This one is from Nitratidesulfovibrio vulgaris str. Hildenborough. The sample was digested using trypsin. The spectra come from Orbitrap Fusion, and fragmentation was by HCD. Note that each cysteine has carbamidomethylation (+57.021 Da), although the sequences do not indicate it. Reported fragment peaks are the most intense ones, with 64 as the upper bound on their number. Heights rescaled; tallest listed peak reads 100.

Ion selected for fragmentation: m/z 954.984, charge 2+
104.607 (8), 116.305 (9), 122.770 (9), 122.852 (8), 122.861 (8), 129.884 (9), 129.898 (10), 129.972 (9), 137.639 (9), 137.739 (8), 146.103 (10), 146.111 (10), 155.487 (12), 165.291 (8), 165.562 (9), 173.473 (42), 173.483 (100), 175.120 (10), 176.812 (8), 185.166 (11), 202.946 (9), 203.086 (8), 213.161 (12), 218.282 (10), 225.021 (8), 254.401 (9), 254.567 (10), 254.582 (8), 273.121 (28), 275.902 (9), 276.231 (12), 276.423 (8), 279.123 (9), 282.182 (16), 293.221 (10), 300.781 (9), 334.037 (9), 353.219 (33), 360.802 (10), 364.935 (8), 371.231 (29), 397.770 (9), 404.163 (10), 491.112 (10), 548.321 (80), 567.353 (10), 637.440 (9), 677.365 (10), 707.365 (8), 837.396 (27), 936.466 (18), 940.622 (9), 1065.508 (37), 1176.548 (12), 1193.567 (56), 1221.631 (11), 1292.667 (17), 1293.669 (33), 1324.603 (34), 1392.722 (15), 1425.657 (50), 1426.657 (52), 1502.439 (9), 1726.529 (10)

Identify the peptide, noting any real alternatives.
  VLSAITMQEVCEPYIR | 0.99

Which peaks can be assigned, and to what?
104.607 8 n/a
116.305 9 n/a
122.770 9 n/a
122.852 8 n/a
122.861 8 n/a
129.884 9 n/a
129.898 10 n/a
129.972 9 n/a
137.639 9 n/a
137.739 8 n/a
146.103 10 n/a
146.111 10 n/a
155.487 12 n/a
165.291 8 n/a
165.562 9 n/a
173.473 42 n/a
173.483 100 n/a
175.120 10 y1
176.812 8 n/a
185.166 11 a2
202.946 9 n/a
203.086 8 n/a
213.161 12 b2
218.282 10 n/a
225.021 8 n/a
254.401 9 n/a
254.567 10 n/a
254.582 8 n/a
273.121 28 n/a
275.902 9 n/a
276.231 12 n/a
276.423 8 n/a
279.123 9 n/a
282.182 16 b3-H2O
293.221 10 n/a
300.781 9 n/a
334.037 9 n/a
353.219 33 b4-H2O
360.802 10 n/a
364.935 8 n/a
371.231 29 b4
397.770 9 n/a
404.163 10 n/a
491.112 10 n/a
548.321 80 y4
567.353 10 b6-H2O
637.440 9 n/a
677.365 10 y5
707.365 8 n/a
837.396 27 y6
936.466 18 y7
940.622 9 n/a
1065.508 37 y8
1176.548 12 y9-NH3
1193.567 56 y9
1221.631 11 n/a
1292.667 17 n/a
1293.669 33 n/a
1324.603 34 y10
1392.722 15 n/a
1425.657 50 y11
1426.657 52 y11 isotope
1502.439 9 n/a
1726.529 10 n/a

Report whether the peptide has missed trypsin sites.
No missed sites.

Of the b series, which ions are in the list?
b2 and b4.

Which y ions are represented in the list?
y1, y4, y5, y6, y7, y8, y9, y10 and y11.